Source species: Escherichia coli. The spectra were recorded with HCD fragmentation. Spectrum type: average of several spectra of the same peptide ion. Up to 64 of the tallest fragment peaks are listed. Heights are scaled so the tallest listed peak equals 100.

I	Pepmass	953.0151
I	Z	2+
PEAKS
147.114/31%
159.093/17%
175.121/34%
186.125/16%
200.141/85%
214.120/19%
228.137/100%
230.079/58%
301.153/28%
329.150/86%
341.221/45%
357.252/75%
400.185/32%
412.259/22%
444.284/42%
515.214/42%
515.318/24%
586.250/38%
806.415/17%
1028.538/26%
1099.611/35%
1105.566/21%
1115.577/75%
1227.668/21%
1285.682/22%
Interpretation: [Carbamidomethyl]-GLIAEHQGELWVASPLK (firm, 99%)
Modifications: carbamidomethylation on the N-terminus | Chemical formula: C87H137N23O25 | Species: Escherichia coli | Residues whose order the peaks leave open: G1-L2, E5-H6, G8-L10, W11-V12, P15-L16
Peak labels: 147.114 [y1]; 159.093 [immonium W]; 200.141 [a2]; 228.137 [b2]; 341.221 [b3]; 357.252 [y3]; 412.259 [b4]; 444.284 [y4]; 515.318 [y5]; 806.415 [b7]; 1099.611 [y10]; 1105.566 [b10]; 1227.668 [y11]